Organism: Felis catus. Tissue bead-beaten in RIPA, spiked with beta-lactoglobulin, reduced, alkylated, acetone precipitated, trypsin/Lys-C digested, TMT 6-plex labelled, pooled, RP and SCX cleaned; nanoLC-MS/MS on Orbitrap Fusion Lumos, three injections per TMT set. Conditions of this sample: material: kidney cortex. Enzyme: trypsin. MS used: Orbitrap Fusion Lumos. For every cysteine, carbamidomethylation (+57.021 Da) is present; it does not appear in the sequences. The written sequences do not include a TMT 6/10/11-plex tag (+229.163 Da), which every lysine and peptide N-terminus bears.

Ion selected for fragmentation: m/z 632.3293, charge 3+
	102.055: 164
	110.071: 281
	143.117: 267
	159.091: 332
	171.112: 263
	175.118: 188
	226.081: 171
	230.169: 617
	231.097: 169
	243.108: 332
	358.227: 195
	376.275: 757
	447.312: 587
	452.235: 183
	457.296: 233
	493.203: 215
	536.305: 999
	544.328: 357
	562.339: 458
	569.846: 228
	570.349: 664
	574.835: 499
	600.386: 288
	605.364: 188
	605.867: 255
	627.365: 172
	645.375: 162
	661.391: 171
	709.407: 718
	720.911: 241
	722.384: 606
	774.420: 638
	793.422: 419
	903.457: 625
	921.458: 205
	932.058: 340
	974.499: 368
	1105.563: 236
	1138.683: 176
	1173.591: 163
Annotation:
* 102.055 = immonium E
* 159.091 = immonium W
* 230.169 = cleaved tag
* 231.097 = internal TE
* 358.227 = b1
* 376.275 = y1
* 457.296 = b2
* 536.305 = y2
* 544.328 = b3
* 627.365 = b4-H2O
* 645.375 = b4
* 722.384 = y3
* 774.420 = b5
* 793.422 = y4
* 903.457 = b6
* 974.499 = b7
* 1173.591 = b9
Best candidate: QVSTEEAQAWCK (secure, 99%)
Modified residues: only the fixed ones
Calculated mass: 1893.9660 Da
Matched intensity: 49%
Protein match: small monomeric GTPase (RAB9A, A0ABI7VY79)
Stretches of unproven order: none